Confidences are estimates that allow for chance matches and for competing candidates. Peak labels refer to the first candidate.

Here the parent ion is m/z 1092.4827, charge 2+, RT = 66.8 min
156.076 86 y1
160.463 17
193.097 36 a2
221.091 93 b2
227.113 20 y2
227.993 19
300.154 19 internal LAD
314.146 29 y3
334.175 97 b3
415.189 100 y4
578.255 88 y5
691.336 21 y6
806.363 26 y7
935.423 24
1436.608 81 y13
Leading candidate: GYLADDIDADSLEDIYTSAH
Conf.: 99%
Molecular formula: C94H138N22O38; Precursor error: -1.6 ppm; Share of listed intensity explained: 92%; Bond coverage: 10 of 19; Protein match: Large ribosomal subunit protein uL18 (RPL5, P26321); Residues: 225-244; Species: Saccharomyces cerevisiae; Precursor neutral mass: 2182.951 Da; Peptide ends: one end was not made by the enzyme; Residues whose order the peaks leave open: G1-Y2, A4-I7, D8-E13

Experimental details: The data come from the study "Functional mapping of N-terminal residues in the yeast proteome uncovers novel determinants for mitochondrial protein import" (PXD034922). The sample under study is from Saccharomyces cerevisiae. Sample conditions: strain: BY4741; material: cells; genotype: ARD1-protein A tagged; treatment: bait Ard1p (NatA); extract: IgG affinity purification of translating ribosomes (sel-TRAP). Proteins were proteolysed with trypsin. Fragment spectra were generated by HCD and measured on Q Exactive.